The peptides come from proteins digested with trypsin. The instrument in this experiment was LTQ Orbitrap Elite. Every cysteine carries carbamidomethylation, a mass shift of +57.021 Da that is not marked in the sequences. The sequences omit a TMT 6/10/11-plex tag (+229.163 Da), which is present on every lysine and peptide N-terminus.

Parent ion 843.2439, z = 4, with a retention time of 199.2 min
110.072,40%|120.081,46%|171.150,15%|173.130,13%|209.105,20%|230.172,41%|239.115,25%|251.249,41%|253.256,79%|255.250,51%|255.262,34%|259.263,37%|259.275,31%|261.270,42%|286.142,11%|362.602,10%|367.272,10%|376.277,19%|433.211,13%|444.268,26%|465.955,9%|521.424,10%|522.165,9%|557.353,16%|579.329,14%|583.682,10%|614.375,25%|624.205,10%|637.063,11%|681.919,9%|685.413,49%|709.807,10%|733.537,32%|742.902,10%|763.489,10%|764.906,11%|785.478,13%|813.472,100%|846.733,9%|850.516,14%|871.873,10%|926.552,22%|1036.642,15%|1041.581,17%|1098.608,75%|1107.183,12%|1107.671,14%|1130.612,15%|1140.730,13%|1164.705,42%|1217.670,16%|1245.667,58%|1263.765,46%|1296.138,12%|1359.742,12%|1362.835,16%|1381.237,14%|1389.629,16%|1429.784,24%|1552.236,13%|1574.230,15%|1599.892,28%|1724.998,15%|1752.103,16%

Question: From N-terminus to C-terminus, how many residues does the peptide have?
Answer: The peptide has 27 residues.

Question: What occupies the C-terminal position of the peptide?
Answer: K, that is, lysine.

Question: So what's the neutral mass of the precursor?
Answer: The expression (m/z − 1.00728) × 4 evaluates to 3368.946 Da.

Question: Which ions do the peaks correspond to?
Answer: 376.277 -> y1, 733.537 -> y2, 367.272 -> y2^2, 1036.642 -> y5, 1107.671 -> y6, 1164.705 -> y7, 1263.765 -> y8, 1362.835 -> y9, 681.919 -> y9^2, 850.516 -> y12^2, 444.268 -> b2, 557.353 -> b3, 614.375 -> b4, 685.413 -> b5, 813.472 -> b6, 926.552 -> b7, 1041.581 -> b8, 1098.608 -> b9, 1245.667 -> b10, 1429.784 -> b12, 1599.892 -> b14, 785.478 -> a6, 1217.670 -> a10, 209.105 -> AH internal, 239.115 -> HT internal, 286.142 -> DLG internal, 433.211 -> IDGF internal, 110.072 -> Imm-H, 120.081 -> Imm-F, 230.172 -> tag ion

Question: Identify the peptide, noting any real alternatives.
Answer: VDLGAQIDGFIAVAAHTVVVGASTDKK, secure

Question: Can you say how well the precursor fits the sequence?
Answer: That is an error of +5.6 ppm, since the calculated m/z is 843.2392.

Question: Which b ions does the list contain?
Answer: b2, b3, b4, b5, b6, b7, b8, b9, b10, b12 and b14.

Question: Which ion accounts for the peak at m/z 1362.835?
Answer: The ion y9 gives the peak at m/z 1362.835; it corresponds to the last 9 residues (VVGASTDKK), charge 1+.